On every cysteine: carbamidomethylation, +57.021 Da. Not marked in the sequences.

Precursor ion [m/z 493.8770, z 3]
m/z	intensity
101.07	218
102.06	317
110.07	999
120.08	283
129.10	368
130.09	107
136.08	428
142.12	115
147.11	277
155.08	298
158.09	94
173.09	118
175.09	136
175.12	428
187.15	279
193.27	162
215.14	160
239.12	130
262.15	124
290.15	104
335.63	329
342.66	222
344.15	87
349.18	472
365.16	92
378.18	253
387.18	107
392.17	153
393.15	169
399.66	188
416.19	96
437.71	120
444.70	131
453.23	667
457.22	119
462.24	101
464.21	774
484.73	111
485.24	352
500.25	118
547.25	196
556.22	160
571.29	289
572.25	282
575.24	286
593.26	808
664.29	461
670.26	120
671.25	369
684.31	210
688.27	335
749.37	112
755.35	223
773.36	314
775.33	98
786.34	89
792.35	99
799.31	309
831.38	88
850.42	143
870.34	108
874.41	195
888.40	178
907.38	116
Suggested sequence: QGSHYDQAQ[+0.9840]DSSR
ID confidence: firm, 99%
Mods: deamidation on Q9
Molecular formula: C58H86N20O26
Monoisotopic mass: 1478.6022 Da
Explained intensity: 50%
Backbone bonds with an ion: 8 of 12
Organism: Homo sapiens
Interpreted peaks:
- 101.07: a1
- 110.07: imm. H
- 136.08: imm. Y
- 158.09: a2
- 175.12: y1
- 262.15: y2
- 335.63: b6-H2O^2
- 349.18: y3
- 392.17: b4-H2O
- 393.15: b4-NH3
- 399.66: b7-H2O^2
- 464.21: y4
- 556.22: b5-NH3
- 575.24: y5-H2O
- 593.26: y5
- 664.29: y6
- 670.26: b6-H2O
- 671.25: b6-NH3
- 688.27: b6
- 775.33: y7-NH3
- 792.35: y7
- 799.31: b7-NH3
- 870.34: b8-NH3
- 907.38: y8

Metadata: The analysed material came from Homo sapiens. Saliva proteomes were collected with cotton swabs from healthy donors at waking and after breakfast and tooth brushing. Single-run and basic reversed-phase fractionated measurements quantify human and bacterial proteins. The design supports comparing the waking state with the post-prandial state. Sample conditions: material: saliva; clinical group: healthy; fraction: 7. Protease: trypsin. MS/MS fragmentation: HCD.